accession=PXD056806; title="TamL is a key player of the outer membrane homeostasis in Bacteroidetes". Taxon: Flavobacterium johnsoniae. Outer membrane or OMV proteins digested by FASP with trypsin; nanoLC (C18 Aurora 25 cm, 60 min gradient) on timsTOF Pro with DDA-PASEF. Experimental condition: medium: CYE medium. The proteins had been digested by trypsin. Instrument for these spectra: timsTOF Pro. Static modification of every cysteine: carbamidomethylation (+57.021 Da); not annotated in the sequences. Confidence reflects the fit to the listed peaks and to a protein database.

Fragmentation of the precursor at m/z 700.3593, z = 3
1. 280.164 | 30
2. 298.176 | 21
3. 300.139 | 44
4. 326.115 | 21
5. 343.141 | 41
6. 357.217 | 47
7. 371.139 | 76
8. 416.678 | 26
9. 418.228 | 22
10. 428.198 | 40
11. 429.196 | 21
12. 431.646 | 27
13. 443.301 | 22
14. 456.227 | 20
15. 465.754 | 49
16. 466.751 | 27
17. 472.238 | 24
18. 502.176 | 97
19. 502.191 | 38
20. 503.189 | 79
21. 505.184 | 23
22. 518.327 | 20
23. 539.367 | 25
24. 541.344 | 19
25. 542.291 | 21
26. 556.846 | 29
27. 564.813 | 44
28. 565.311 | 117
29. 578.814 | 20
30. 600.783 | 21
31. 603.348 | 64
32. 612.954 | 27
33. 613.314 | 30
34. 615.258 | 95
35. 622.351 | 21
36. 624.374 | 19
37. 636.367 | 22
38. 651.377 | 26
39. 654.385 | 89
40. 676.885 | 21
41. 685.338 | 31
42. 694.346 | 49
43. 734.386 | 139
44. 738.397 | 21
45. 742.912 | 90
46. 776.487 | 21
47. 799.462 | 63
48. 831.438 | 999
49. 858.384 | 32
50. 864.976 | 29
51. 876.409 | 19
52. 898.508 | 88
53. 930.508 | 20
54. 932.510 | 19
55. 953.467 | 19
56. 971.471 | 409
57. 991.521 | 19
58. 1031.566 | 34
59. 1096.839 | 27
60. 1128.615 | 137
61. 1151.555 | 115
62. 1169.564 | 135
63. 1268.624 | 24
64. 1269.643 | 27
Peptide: CN[Ammonia-loss]LMLDKIPTVPMAQEKK
Posterior probability: 75%
Precursor neutral mass: 2098.056 Da
Peak assignments: y(7) 831.438, b(8) 971.471, y(6) 734.386, y(10) 1128.615, b(10) 1169.564, b(10)-18 1151.555, b(4) 502.176, b(5) 615.258, y(13)(2+) 742.912, b(3) 371.139, y(5) 603.348, y(14)(2+) 799.462, y(8)(2+) 465.754, parent-18(3+) 694.346, internal-PMA 300.139, y(10)(2+) 564.813, a(3) 343.141, internal-PMAQ 428.198, y(9) 1031.566, b(7) 858.384, internal-PMAQEK 685.338, internal-PTV-18 280.164, y(15)(2+) 864.976, b(11) 1268.624, internal-PTV 298.176, y(12)-17(2+) 676.885, y(8) 930.508, b(8)-18 953.467